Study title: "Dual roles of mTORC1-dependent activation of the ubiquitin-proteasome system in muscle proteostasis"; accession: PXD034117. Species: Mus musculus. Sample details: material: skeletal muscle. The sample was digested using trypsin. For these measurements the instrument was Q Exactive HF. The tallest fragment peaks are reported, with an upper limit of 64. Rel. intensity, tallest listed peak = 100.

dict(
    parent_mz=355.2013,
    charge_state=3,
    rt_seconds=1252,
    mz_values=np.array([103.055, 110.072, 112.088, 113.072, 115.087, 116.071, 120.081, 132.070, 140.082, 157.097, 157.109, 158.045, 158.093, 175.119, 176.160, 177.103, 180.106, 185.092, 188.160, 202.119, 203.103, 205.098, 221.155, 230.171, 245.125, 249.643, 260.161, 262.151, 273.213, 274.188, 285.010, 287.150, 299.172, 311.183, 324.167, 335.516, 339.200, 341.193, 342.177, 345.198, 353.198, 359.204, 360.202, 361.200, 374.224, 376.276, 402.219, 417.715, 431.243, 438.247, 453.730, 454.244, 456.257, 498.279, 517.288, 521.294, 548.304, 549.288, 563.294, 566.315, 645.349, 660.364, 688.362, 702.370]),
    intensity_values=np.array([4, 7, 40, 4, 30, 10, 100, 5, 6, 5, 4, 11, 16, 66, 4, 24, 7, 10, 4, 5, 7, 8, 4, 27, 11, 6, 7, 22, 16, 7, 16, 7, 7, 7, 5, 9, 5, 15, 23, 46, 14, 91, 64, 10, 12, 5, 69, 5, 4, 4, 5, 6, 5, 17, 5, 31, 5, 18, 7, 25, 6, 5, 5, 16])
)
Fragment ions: 112.088 (R-NH3 immonium) | 120.081 (F immonium) | 157.097 (PS-CO internal) | 157.109 (y1-H2O) | 158.093 (y1-NH3) | 175.119 (y1) | 177.103 (GF-CO internal) | 180.106 (y3²⁺) | 185.092 (PS internal) | 205.098 (GF internal) | 230.171 (tag ion) | 245.125 (y2-NH3) | 249.643 (y4-NH3²⁺) | 262.151 (y2) | 341.193 (y3-H2O) | 342.177 (y3-NH3) | 345.198 (b1) | 353.198 (b4²⁺) | 359.204 (y3) | 360.202 (y6²⁺) | 361.200 (GFR internal) | 374.224 (a2) | 402.219 (b2) | 498.279 (y4-NH3) | 521.294 (a3) | 549.288 (b3) | 645.349 (y5-NH3) | 688.362 (b4-NH3) | 702.370 (y6-NH3)
Matches: {"[+229.1629]-DGFRPSR": 0.99}
Calculated monoisotopic mass: 1062.5773 Da; From protein: Transferrin receptor protein 1 (Tfrc, Q62351); Order not fixed by the main ion series: none